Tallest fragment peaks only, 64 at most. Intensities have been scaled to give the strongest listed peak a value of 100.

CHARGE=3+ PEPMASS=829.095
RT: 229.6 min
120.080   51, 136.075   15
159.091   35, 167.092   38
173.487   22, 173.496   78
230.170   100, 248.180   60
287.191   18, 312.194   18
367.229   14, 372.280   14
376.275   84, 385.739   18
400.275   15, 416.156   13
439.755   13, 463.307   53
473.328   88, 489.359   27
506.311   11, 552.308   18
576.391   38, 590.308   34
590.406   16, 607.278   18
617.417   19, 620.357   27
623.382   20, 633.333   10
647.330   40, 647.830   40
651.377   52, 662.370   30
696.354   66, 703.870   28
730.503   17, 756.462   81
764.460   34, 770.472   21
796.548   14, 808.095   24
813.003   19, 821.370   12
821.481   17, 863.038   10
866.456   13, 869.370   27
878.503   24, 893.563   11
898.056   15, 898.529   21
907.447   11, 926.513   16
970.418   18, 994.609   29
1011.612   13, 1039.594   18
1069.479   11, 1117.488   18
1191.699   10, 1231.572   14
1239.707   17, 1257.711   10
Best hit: [TMT6plex]-MMDFDTFLPM[Oxidation]LQH[Carbamidomethyl]ISK[TMT6plex]
Match probability: 0.65
Lower-ranked matches: [TMT6plex]-MMDFDTFLP[Oxidation]MLQH[Carbamidomethyl]ISK[TMT6plex] (confidence 0.10)
Precursor neutral mass: 2484.263 Da
Marked peaks for the leading candidate: {"120.080": "imm(F)", "230.170": "cleaved tag", "376.275": "y1", "385.739": "y4²⁺", "463.307": "y2", "506.311": "y6²⁺", "576.391": "y3", "607.278": "b3", "770.472": "y4", "869.370": "b5", "898.529": "y5", "970.418": "b6", "1011.612": "y6", "1117.488": "b7", "1191.699": "y8-CH4SO"}

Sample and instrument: Taxon: Sus scrofa domesticus. Recorded for this sample: strain: Large White; material: myocardial tissue. For digestion, trypsin was used. Fragmentation was carried out by HCD, with Orbitrap Fusion as the instrument.